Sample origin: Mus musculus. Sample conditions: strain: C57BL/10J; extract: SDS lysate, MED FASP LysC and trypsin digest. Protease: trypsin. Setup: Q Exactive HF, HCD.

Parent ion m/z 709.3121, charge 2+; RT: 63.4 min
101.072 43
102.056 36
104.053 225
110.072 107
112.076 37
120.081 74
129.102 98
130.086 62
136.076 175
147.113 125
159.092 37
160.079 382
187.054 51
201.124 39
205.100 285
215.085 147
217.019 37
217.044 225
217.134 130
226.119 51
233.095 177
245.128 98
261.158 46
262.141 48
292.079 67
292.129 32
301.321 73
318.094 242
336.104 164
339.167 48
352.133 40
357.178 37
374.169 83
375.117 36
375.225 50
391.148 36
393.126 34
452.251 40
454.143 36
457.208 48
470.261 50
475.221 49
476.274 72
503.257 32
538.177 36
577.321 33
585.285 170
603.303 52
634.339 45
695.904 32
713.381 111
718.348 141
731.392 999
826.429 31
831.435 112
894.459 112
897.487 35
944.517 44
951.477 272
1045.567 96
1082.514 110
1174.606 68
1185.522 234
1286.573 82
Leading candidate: MTCMGYPGTTLDK
Assignment confidence: almost certain, 99%
Intensity explained: 63%
Bonds covered: 12 of 12
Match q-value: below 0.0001
From protein: Alpha-N-acetylgalactosaminidase (Naga, Q9QWR8)
Location: 125-137
Organism: Mus musculus
Peak identities:
- 731.392: y7
- 205.100: a2
- 951.477: y9
- 318.094: b3-H2O
- 1185.522: y11
- 104.053: Imm-M
- 233.095: b2
- 136.076: Imm-Y
- 585.285: internal PGTTLD
- 336.104: b3
- 215.085: b2-H2O
- 147.113: y1
- 894.459: y8
- 713.381: y7-H2O
- 1082.514: y10
- 129.102: y1-H2O
- 1286.573: y12
- 476.274: y4
- 292.079: internal CMG
- 130.086: y1-NH3
- 470.261: internal PGTTL
- 375.225: y3
- 262.141: y2
- 634.339: y6
- 352.133: internal MGY
- 357.178: internal PGTT
- 393.126: internal TCMG
- 577.321: y5